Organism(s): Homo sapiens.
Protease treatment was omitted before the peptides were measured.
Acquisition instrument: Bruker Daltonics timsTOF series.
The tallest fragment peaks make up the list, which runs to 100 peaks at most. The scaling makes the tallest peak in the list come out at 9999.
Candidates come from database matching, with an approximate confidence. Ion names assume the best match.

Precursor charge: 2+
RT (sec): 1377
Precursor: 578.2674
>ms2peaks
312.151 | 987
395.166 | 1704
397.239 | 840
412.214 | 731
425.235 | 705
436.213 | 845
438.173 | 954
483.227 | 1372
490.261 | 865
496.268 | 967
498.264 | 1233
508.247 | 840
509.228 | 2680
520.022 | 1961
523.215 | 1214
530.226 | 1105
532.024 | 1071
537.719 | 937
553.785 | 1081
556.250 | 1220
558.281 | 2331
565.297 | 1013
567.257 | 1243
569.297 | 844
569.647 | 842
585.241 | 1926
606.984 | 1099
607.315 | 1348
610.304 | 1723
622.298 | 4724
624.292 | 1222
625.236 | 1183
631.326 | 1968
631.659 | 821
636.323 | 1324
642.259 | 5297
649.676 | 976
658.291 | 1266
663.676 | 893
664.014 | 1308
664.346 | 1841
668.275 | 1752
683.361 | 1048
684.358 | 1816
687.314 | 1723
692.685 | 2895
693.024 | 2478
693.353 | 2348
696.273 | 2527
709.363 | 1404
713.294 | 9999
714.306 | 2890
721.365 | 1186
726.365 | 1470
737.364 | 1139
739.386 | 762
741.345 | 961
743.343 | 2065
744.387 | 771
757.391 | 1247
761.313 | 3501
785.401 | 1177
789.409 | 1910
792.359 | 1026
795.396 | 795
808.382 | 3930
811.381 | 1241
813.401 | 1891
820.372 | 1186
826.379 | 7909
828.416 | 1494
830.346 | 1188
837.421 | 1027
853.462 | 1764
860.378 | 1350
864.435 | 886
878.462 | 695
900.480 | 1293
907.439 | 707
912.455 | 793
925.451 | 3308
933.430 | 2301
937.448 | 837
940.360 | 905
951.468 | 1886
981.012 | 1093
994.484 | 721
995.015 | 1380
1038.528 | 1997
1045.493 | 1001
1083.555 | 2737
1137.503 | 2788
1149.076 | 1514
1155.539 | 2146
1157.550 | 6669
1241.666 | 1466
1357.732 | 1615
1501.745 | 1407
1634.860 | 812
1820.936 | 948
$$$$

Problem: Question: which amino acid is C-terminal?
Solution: W, that is, tryptophan.

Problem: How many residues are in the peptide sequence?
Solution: Residues: 10.

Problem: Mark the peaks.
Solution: 713.294: y6 | 826.379: y7 | 642.259: y5 | 808.382: y7-H2O | 925.451: y8 | 714.306: y6 13C | 696.273: y6-NH3 | 933.430: b9-H2O | 1155.539: parent | 585.241: y4 | 951.468: b9 | 395.166: int AGHE | 625.236: y5-NH3 | 837.421: b8 | 312.151: b3-H2O | 496.268: b5-H2O | 438.173: int GHEN | 907.439: y8-H2O | 425.235: b4-H2O

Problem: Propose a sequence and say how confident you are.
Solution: {"ETVLAGHENW": "almost certain"}

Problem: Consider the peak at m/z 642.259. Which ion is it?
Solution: The ion y5 gives the peak at m/z 642.259; it corresponds to the last 5 residues (GHENW), charge 1+.

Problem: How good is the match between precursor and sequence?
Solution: The mass error is -13.3 ppm, as the calculated m/z is 578.2751.

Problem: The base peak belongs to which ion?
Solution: The ion y6 gives the peak at m/z 713.294; it corresponds to the last 6 residues (AGHENW), charge 1+.

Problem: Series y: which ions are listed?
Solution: y4, y5, y6, y7 and y8.